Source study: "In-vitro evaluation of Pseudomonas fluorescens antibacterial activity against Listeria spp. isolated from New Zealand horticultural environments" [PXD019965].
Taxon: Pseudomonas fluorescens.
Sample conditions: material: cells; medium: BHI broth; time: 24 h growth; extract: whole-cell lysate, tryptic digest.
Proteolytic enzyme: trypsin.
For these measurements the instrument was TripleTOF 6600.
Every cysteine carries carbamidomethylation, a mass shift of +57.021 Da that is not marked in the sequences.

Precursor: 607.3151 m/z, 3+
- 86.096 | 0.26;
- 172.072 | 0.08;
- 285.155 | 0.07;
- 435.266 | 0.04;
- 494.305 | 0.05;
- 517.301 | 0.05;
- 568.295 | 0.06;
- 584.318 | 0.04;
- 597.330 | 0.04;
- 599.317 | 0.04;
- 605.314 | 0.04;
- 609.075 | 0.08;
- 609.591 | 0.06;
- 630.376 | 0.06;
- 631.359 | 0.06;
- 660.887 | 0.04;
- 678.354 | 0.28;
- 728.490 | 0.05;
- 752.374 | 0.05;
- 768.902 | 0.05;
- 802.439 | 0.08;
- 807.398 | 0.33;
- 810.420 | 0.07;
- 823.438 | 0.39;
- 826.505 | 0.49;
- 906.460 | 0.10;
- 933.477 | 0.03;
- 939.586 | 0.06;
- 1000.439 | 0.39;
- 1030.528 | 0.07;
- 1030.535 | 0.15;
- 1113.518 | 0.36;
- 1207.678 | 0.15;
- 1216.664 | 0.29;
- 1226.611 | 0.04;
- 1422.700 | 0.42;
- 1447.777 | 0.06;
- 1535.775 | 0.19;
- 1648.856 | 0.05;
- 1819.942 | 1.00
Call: GNLLMEQKVEAGDIFR - good, 90%
Molecular formula: C79H130N22O25S | Precursor mass error: -3.5 ppm | Bond coverage: 7 of 15 | Observed mass: 1818.923 Da | Stretches of unproven order: G1-N2, M5-K8, A11-D13, I14-R16
Explained peaks: 86.096 imm L/I | 172.072 b2+ | 285.155 b3+ | 435.266 y3+ | 678.354 y6+ | 807.398 y7+ | 906.460 y8+ | 1422.700 y12+ | 1535.775 y13+ | 1648.856 y14+